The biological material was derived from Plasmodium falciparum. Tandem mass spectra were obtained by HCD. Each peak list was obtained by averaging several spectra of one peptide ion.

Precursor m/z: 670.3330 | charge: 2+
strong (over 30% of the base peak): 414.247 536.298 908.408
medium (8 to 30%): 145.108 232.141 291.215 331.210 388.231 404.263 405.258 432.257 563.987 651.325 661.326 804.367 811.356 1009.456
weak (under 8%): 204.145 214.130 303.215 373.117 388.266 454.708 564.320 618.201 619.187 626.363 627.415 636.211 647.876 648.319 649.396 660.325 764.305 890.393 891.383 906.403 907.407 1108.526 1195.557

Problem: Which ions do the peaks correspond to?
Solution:
- 291.215: y1
- 405.258: y2
- 536.298: y3
- 651.325: y4
- 811.356: y5
- 908.408: y6
- 454.708: y6^2
- 1009.456: y7
- 1108.526: y8
- 232.141: b1
- 331.210: b2
- 432.257: b3
- 804.367: b6
- 388.231: y2-NH3
- 890.393: y6-H2O
- 891.383: y6-NH3
- 414.247: b3-H2O
- 204.145: a1
- 303.215: a2
- 404.263: a3
- 661.326: p-H2O^2
- 373.117: int(PC(+57.02)D)
- 618.201: int(PC(+57.02)DMN)
- 145.108: whole tag

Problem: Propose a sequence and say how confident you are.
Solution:
* (+144.10)-SVTPC(+57.02)DMNK(+144.10), probability 0.99